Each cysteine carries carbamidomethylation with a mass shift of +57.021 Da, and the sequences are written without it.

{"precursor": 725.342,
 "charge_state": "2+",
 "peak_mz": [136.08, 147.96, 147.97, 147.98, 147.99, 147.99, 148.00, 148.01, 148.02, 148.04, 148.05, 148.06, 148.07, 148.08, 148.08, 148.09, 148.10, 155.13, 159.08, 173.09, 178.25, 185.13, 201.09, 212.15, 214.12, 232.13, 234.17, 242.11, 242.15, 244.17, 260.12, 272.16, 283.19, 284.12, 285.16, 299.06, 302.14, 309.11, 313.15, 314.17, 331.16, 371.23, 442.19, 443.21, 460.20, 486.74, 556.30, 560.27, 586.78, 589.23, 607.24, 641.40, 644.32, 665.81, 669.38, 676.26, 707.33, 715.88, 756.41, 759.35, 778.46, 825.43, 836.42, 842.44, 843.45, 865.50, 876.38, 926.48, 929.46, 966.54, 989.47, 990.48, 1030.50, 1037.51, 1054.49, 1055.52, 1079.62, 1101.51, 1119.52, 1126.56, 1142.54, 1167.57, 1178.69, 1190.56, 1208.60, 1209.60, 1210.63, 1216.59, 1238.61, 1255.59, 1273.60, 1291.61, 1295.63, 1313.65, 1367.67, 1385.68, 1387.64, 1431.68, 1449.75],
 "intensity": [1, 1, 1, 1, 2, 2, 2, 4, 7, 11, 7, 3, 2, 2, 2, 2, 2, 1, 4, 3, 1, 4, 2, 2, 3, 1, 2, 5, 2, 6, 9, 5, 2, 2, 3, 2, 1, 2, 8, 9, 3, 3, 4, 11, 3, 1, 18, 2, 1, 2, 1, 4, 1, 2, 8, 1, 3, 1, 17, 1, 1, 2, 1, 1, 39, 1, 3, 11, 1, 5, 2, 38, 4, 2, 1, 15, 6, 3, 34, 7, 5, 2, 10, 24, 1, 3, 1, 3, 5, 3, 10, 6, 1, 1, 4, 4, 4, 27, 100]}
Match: TGTAEM(ox)SSILEER(+10)
Confidence: high, 99%
Modifications: oxidation on M6 and a heavy SILAC label on R13
Chemical formula: C51[13C]6H98N12[15N]4O25S
Explained intensity: 52%
Bonds covered: 11 of 12
Protein match: ATP synthase F(1) complex subunit alpha, mitochondrial (ATP5F1A, P25705)
Position in protein: 46-58
Taxon: Homo sapiens
Assigned peaks: y1 +R(+10) = 185.13, y2 +E = 314.17, y3 +E = 443.21, y4 +L = 556.30, y5 +I = 669.38, y6 +S = 756.41, y7 +S = 843.45, y8 +M(ox) = 990.48, y9 +E = 1119.52, y9++ = 560.27, y10 +A = 1190.56, y11 +T = 1291.61, b2 +TG = 159.08, b3 +T = 260.12, b4 +A = 331.16, b5 +E = 460.20, b6 +M(ox) = 607.24, y7-H2O = 825.43, y8-CH4SO = 926.48, y8-H2O++ = 486.74, y9-CH4SO = 1055.52, y9-H2O = 1101.51, y10-CH4SO = 1126.56, y10-H2O++ = 586.78, y11-H2O = 1273.60, y12-H2O++ = 665.81, b3-H2O = 242.11, b4-H2O = 313.15, b5-H2O = 442.19, b6-H2O = 589.23, b7-H2O = 676.26, b9-H2O = 876.38, b10-H2O = 989.47, a3 = 232.13, internal TA = 173.09, internal AE = 201.09, internal TAE-H2O = 284.12, internal TAE = 302.14

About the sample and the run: The sample originates from Homo sapiens. Conditions of this sample: strain: Jurkat T cells with heavy-labelled Raji B cells; material: PD-1-OST affinity-purified complexes from cell lysate; extract: Strep-Tactin affinity purification. Digest: trypsin. The instrument used was Orbitrap Fusion Lumos. Processing: isotope clusters collapsed and converted to charge 1; other peaks left as measured.